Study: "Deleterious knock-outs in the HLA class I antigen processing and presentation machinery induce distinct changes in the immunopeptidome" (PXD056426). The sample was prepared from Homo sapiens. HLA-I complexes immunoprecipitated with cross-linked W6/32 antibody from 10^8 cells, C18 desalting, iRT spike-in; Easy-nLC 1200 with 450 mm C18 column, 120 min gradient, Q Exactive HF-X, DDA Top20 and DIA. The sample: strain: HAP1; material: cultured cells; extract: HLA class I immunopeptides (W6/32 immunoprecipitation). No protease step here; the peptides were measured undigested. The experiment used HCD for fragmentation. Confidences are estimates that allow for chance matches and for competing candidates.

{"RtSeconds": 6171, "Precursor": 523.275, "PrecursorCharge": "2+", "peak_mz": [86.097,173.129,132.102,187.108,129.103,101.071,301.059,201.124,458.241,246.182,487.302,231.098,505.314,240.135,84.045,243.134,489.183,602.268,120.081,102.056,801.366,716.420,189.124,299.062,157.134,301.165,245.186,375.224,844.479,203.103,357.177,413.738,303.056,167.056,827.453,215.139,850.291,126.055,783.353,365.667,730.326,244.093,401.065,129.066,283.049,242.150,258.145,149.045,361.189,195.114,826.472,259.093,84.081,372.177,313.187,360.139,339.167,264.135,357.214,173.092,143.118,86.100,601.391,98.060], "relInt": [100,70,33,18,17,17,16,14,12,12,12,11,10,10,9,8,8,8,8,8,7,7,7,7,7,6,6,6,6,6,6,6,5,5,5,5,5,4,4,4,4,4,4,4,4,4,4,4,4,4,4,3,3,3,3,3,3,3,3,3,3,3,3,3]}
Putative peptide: TEEELQAIL (confidence 99%)
Mods: none | Molecular formula: C45H76N10O18 | Calculated monoisotopic mass: 1044.5339 Da | Explained intensity: 39% | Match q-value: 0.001 | Source protein: Suppressor of SWI4 1 homolog (PPAN, Q9NQ55) | Residues: 304-312 | Neutral mass: 1044.535 Da | Stretches of unproven order: T1-E2
Assigned peaks:
imm(E-H2O): 84.045
imm(L/I): 86.097
imm(Q): 101.071
imm(E): 102.056
y1: 132.102
a2: 203.103
b2: 231.098
y2: 245.186
internal-LQA: 313.187
b3: 360.139
internal-EEL: 372.177
b4: 489.183
b5: 602.268
b6: 730.326
b7-H2O: 783.353
b7: 801.366